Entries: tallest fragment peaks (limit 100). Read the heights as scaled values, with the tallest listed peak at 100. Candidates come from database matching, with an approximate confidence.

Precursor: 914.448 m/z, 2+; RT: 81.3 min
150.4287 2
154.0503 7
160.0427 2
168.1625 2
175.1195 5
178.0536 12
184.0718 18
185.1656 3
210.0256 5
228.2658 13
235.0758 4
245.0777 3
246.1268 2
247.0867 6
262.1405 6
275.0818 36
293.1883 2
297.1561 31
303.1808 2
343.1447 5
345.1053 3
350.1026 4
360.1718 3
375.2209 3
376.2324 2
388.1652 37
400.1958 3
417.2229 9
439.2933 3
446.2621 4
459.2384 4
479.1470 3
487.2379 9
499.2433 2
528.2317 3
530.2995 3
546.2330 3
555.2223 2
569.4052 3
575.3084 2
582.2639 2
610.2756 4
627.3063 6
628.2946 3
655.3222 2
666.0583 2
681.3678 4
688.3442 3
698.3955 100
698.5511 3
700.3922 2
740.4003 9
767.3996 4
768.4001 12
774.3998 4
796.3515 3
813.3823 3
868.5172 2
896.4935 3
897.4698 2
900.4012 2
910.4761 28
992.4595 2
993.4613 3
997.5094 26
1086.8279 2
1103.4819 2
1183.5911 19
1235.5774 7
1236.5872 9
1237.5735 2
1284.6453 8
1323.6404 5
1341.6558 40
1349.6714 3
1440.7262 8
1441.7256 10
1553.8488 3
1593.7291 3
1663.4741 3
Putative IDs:
1. (cam)-GC(cam)LVGTWSPDPAINQR, 90%
Elemental formula: C78H122N24O25S
Calculated monoisotopic mass: 1826.8734 Da
Explained intensity: 60%
Bonds covered: 12 of 15
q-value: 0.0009
Observed mass: 1826.881 Da
Identified fragments:
- y6, 698.3955
- y12, 1341.6558
- b3, 388.1652
- b2, 275.0818
- y8, 910.4761
- y9, 997.5094
- y10, 1183.5911
- y14-H2O(2+), 768.4001
- y13 iso1, 1441.7256
- b4, 487.2379
- y3, 417.2229
- y13, 1440.7262
- y11, 1284.6453
- a2, 247.0867
- y1, 175.1195
- y12-H2O, 1323.6404
- a4, 459.2384
- y6-NH3, 681.3678
- y3-NH3, 400.1958
- y4, 530.2995
- a3, 360.1718
- b7-H2O, 813.3823
- b8-H2O, 900.4012
- y2, 303.1808

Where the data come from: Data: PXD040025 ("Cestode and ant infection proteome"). This sample is of Temnothorax nylanderi origin. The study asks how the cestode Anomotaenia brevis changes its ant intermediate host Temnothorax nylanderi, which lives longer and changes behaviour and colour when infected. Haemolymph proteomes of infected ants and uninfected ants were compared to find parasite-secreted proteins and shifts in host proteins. Protease: trypsin. These are HCD spectra acquired on Q Exactive HF.